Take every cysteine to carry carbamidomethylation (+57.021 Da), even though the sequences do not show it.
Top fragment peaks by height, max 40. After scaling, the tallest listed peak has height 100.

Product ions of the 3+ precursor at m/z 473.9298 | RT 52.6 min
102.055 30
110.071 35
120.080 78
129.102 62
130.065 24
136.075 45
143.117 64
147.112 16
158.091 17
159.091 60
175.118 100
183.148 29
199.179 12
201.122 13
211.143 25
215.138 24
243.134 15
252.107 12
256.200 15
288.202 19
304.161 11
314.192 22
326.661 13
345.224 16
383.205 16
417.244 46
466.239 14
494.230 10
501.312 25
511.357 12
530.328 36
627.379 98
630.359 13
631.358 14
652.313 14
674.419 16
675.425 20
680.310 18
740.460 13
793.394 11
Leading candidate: LENHWLPLIER (very high)
Modified residues: none
Chemical formula: C66H102N18O17
Calculated monoisotopic mass: 1418.7670 Da
Precursor error: +0.4 ppm
Share of listed intensity explained: 56%
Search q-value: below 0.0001
From protein: EF-hand domain-containing protein (PHATRDRAFT_45953, B7FZ98)
Position in protein: 159-169
Observed mass: 1418.768 Da
Residues the ladder does not order: L1-E2, N3-H4
Peak labels: 102.06 immonium E, 110.07 immonium H, 158.09 y1-NH3, 159.09 immonium W, 175.12 y1, 183.15 internal-LP-CO, 211.14 internal-LP, 215.14 a2, 243.13 b2, 252.11 internal-NH, 304.16 y2, 314.19 y5^2+, 417.24 y3, 466.24 a4, 494.23 b4, 530.33 y4, 627.38 y5, 652.31 a5, 680.31 b5, 740.46 y6, 793.39 b6

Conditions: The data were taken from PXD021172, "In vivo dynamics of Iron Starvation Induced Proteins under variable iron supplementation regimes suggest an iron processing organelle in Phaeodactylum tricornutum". Source organism: Phaeodactylum tricornutum. Digestion protease: trypsin. MS instrument: Q Exactive Plus.